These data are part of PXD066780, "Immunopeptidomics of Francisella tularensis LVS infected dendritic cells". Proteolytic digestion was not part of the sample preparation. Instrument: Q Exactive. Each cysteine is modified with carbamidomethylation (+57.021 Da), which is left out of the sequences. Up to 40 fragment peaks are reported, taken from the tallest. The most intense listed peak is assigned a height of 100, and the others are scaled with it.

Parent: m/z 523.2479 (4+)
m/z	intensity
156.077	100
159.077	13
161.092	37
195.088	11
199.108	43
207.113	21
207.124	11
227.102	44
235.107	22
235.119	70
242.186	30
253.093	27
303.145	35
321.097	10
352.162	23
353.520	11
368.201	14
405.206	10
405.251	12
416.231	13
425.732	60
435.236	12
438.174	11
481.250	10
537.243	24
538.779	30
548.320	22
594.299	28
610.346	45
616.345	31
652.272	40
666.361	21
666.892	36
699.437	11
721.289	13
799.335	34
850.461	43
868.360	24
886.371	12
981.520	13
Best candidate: GQDHVDFSQPEPHTVLFH - 0.99
Precursor mass error: -1.4 ppm
Explained intensity: 75%
Cleavages seen: 11 of 17
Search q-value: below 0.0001
From protein: Semaphorin-7A (Sema7a, Q9QUR8)
Position in protein: 60-77
Neutral mass: 2088.962 Da
Order not fixed by the main ion series: G1-H4, P10-E11, P12-H13, T14-V15
Fragment annotation:
* 156.08 = y1
* 303.15 = y2
* 416.23 = y3
* 616.35 = y5
* 850.46 = y7
* 425.73 = y7++
* 538.78 = y9++
* 438.17 = b4
* 537.24 = b5
* 652.27 = b6
* 799.34 = b7
* 886.37 = b8
* 368.20 = y6-H2O++
* 481.25 = y8-H2O++
* 594.30 = y10-NH3++
* 868.36 = b8-H2O
* 199.11 = int. PE-CO
* 207.11 = int. FS-CO
* 207.12 = int. PH-CO
* 227.10 = int. PE
* 235.11 = int. FS
* 235.12 = int. PH
* 253.09 = int. DH
* 352.16 = int. DHV
* 435.24 = int. PHTV
* 548.32 = int. PHTVL